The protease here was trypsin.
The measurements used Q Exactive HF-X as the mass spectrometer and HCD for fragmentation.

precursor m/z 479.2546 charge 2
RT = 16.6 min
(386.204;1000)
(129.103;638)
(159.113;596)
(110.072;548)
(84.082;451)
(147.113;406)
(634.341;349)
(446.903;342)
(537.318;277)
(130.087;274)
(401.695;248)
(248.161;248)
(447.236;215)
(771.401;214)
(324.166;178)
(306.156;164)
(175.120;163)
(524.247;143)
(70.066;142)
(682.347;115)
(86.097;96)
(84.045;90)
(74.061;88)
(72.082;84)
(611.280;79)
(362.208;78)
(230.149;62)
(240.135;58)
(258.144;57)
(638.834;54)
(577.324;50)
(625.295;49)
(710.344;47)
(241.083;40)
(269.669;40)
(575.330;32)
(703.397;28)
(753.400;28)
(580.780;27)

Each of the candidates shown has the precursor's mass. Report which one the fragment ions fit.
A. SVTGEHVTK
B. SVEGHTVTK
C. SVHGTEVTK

Choose C, SVHGTEVTK. Matched ions (b and y): 6 for A, 6 for B and 9 for C.

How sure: confident
Identified fragments:
72.082: immonium V
74.061: immonium T
84.045: immonium E-H2O
84.082: immonium K-NH3
110.072: immonium H
129.103: y1-H2O
130.087: y1-NH3
147.113: y1
159.113: a2
230.149: y2-H2O
248.161: y2
306.156: b3-H2O
324.166: b3
386.204: y7²⁺
577.324: y5
611.280: b6
634.341: y6
710.344: b7
771.401: y7